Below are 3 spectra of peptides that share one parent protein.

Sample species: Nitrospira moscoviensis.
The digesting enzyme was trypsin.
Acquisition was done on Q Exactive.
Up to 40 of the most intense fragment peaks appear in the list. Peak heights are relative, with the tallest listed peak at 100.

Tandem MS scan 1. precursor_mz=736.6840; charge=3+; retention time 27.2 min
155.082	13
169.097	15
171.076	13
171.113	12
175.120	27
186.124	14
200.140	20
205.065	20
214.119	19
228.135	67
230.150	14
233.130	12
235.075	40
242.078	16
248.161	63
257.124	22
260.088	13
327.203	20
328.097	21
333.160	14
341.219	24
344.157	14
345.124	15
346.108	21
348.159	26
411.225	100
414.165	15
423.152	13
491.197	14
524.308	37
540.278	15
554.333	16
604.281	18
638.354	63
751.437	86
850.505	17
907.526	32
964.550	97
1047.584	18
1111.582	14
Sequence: GAQSM(+15.99)LYGSDAM(+15.99)GGVINIYTK
Estimated probability: 99%
Other contenders: n/a
Marked peaks:
200.140	int IN-CO
205.065	int M(+15.99)G
214.119	int GGV
228.135	int IN
230.150	y_2-H2O
235.075	int SM(+15.99)
242.078	int GSD-H2O
248.161	y_2
257.124	b_3
260.088	int GSD
327.203	int VIN
341.219	int INI
344.157	b_4
348.159	int SM(+15.99)L
411.225	y_3
423.152	int YGSD
491.197	b_5
524.308	y_4
540.278	b_6-CH4SO
604.281	b_6
638.354	y_5
751.437	y_6
850.505	y_7
907.526	y_8
964.550	y_9
1047.584	y_10-CH4SO
1111.582	y_10

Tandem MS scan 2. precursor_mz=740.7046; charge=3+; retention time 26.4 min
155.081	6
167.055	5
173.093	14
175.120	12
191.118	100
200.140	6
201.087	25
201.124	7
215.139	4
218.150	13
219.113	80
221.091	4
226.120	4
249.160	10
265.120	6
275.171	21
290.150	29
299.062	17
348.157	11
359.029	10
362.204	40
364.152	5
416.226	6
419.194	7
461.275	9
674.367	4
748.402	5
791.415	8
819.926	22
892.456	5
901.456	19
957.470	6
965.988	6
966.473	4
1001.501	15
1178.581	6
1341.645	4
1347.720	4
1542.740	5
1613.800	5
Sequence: AFAEYGSFTTLRESAQVSGAK
Estimated probability: 99%
Other contenders: n/a
Marked peaks:
173.093	y_4-NH3^2+
191.118	a_2
200.140	y_2-H2O
201.087	int AE
201.124	y_2-NH3
215.139	int TL
218.150	y_2
219.113	b_2
221.091	int YG
275.171	y_3
290.150	b_3
348.157	int FAE
362.204	y_4
364.152	int AEY
419.194	b_4
461.275	y_5
674.367	y_13^2+
791.415	y_15^2+
819.926	y_16^2+
892.456	y_17-H2O^2+
901.456	y_17^2+
957.470	y_18-NH3^2+
965.988	y_18^2+
1001.501	y_19^2+
1347.720	y_13
1542.740	b_14-H2O

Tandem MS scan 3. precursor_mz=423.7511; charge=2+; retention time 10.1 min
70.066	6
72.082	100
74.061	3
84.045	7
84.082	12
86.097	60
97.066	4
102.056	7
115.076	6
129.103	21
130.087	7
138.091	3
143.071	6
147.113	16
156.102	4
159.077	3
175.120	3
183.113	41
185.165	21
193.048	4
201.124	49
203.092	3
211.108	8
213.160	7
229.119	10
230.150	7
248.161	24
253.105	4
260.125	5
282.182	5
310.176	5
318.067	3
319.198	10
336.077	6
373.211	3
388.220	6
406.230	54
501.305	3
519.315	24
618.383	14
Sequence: EVVISATK
Estimated probability: 99%
Other contenders: n/a
Marked peaks:
72.082	imm V
74.061	imm T
84.045	imm E-H2O
84.082	imm K-NH3
86.097	imm L/I
102.056	a_1
129.103	y_1-H2O
130.087	y_1-NH3
147.113	y_1
159.077	int SA
185.165	int VI-CO
201.124	a_2
211.108	b_2-H2O
213.160	int VI
229.119	b_2
230.150	y_2-H2O
248.161	y_2
260.125	int SAT
310.176	b_3-H2O
319.198	y_3
373.211	int ISAT
388.220	y_4-H2O
406.230	y_4
501.305	y_5-H2O
519.315	y_5
618.383	y_6

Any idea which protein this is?
Putative Vitamin B12 transporter BtuB (NITMOv2_1830, A0A0K2GBC1).

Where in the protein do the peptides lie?
EVVISATK (43-50), GAQSMLYGSDAMGGVINIYTK (147-167), AFAEYGSFTTLRESAQVSGAK (177-197).

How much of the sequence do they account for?
Coverage 7% (50/674 residues).